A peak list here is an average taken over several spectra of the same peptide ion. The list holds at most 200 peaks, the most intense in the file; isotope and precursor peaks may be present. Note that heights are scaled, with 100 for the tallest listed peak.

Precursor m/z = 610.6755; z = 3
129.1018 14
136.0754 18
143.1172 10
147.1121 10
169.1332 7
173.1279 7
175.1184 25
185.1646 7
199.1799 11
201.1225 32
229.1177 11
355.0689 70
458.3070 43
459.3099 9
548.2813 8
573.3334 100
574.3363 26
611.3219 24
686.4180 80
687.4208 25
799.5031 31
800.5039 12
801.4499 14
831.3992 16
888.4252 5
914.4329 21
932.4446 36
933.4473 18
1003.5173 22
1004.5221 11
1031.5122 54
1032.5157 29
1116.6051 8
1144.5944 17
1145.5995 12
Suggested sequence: DLYRPGETVILN[+0.9840]GLLR
Confidence: secure
Mods: deamidation on N12
Elemental formula: C82H136N22O25
Theoretical neutral mass: 1829.0047 Da
Bonds covered: 9 of 15
Order not shown by the fragments: D1-L2, Y3-R4, P5-E7, G13-L15
Labelled peaks:
mz,ion
573.3334,y5
686.4180,y6
1031.5122,b9
458.3070,y4
932.4446,b8
201.1225,a2
799.5031,y7
1032.5157,b9 isotope
574.3363,y5 isotope
175.1184,y1
687.4208,y6 isotope
1003.5173,a9
914.4329,b8-H2O
136.0754,immonium Y
933.4473,b8 isotope
1144.5944,b10
831.3992,b7
801.4499,y14++
1145.5995,b10 isotope
800.5039,y7 isotope
1004.5221,a9 isotope
229.1177,b2
459.3099,y4 isotope
1116.6051,a10
548.2813,b4

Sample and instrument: organism=Escherichia coli. Frag. method: HCD.